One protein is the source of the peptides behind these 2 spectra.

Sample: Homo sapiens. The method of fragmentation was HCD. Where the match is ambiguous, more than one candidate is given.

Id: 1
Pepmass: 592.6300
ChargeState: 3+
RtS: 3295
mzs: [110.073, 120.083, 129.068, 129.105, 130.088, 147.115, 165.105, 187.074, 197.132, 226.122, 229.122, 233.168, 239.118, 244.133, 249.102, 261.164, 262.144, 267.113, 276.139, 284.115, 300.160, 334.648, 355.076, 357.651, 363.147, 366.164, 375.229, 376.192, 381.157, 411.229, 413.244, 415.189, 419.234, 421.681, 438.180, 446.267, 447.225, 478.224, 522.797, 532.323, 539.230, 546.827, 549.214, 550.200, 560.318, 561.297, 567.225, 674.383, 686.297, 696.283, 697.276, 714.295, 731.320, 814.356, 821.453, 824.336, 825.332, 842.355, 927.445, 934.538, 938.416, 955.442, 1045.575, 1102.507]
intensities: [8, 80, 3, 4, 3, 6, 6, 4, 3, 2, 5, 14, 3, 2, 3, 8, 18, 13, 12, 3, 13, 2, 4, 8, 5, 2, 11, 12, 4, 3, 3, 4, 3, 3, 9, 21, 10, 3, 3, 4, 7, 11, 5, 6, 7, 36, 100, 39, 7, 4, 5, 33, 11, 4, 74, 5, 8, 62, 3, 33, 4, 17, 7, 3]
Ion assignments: 110.073 (imm H), 120.083 (imm F), 129.105 (y1-H2O), 130.088 (y1-NH3), 147.115 (y1), 187.074 (int GE), 229.122 (int LD), 233.168 (int IF-CO), 239.118 (a2), 244.133 (y2-H2O), 249.102 (b2-H2O), 261.164 (int IF), 262.144 (y2), 267.113 (b2), 276.139 (int FQ), 284.115 (b5 2+), 300.160 (int LDA), 357.651 (b6 2+), 363.147 (b3-H2O), 375.229 (y3), 376.192 (int FLD), 381.157 (b3), 411.229 (y7 2+), 413.244 (int LDAL), 415.189 (int DALD), 421.681 (b7 2+), 438.180 (b4), 446.267 (y4), 478.224 (b8 2+), 522.797 (y9-H2O 2+), 539.230 (a5), 549.214 (b5-H2O), 550.200 (b5-NH3), 561.297 (y5), 567.225 (b5), 674.383 (y6), 686.297 (a6), 696.283 (b6-H2O), 714.295 (b6), 814.356 (a7), 821.453 (y7), 825.332 (b7-NH3), 842.355 (b7), 927.445 (a8), 934.538 (y8), 938.416 (b8-NH3), 955.442 (b8), 1045.575 (y9-NH3), 1102.507 (b9)
Possible identities:
* HENGEFQIFLDALDK (confidence 99%)

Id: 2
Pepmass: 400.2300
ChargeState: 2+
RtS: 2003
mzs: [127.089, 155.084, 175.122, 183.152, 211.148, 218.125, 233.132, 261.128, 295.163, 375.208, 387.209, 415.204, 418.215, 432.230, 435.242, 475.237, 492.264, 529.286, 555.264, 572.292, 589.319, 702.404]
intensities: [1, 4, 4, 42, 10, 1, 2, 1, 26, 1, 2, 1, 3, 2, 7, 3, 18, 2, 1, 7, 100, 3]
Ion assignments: 127.089 (int PG-CO), 155.084 (int PG), 175.122 (y1), 183.152 (a2), 211.148 (b2), 233.132 (int PY-CO), 261.128 (int PY), 295.163 (y5 2+), 415.204 (int PGPY), 418.215 (y3-NH3), 435.242 (y3), 475.237 (y4-NH3), 492.264 (y4), 572.292 (y5-NH3), 589.319 (y5), 702.404 (y6)
Possible identities:
* PLPGPYR (confidence 99%)

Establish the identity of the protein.
Carbonic anhydrase 3 (CA3, P07451).

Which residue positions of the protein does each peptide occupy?
PLPGPYR (83-89), HENGEFQIFLDALDK (151-165).

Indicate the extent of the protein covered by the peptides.
Of the 260 residues in the protein, the peptides cover 22, or 8%.